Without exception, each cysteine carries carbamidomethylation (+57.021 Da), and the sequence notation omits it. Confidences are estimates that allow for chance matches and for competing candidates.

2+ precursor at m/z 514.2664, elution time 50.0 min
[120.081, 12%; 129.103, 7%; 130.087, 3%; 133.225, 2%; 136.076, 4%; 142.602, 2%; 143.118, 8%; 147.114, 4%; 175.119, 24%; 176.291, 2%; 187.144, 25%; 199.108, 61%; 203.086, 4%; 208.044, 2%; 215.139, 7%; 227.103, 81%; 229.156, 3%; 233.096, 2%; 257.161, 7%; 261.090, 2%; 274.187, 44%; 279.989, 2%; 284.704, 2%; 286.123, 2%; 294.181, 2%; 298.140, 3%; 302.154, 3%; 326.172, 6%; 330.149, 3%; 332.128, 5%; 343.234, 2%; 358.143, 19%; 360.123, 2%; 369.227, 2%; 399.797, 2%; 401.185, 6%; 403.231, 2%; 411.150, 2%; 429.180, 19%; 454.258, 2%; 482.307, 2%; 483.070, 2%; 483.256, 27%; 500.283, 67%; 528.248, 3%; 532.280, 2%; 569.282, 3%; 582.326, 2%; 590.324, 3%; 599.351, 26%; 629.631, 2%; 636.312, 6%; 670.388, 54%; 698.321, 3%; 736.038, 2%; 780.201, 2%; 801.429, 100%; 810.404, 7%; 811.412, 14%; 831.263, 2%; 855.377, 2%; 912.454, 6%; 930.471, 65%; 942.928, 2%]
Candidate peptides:
* PEMAVPEVR - 0.99
Modified residues: none
Molecular formula: C44H74N12O14S
Calculated mass: 1026.5168 Da
Intensity explained: 80%
Cleavages seen: 8 of 8
Protein: Periaxin (PRX, Q9BXM0)
Taxon: Homo sapiens
Fragment matches: y1 (175.119), y2 (274.187), y3 (403.231), y4 (500.283), y5 (599.351), y6 (670.388), y7 (801.429), y8 (930.471), b2 (227.103), b3 (358.143), b4 (429.180), b5 (528.248), y2-NH3 (257.161), y4-NH3 (483.256), y5-NH3 (582.326), y8-H2O (912.454), a2 (199.108), a3 (330.149), a4 (401.185), int(MA) (203.086), int(EM-CO) (233.096), int(EM) (261.090), int(MAV) (302.154), int(VPE) (326.172), int(EMA) (332.128)

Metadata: The biological material was derived from Homo sapiens. The sample: clinical group: histologically normal; time: adult; material: spinal cord; extract: basic reversed-phase peptide fractionation; method: basic reversed-phase fractionation, LTQ Orbitrap Elite; fraction: 04. Ions fragmented via HCD.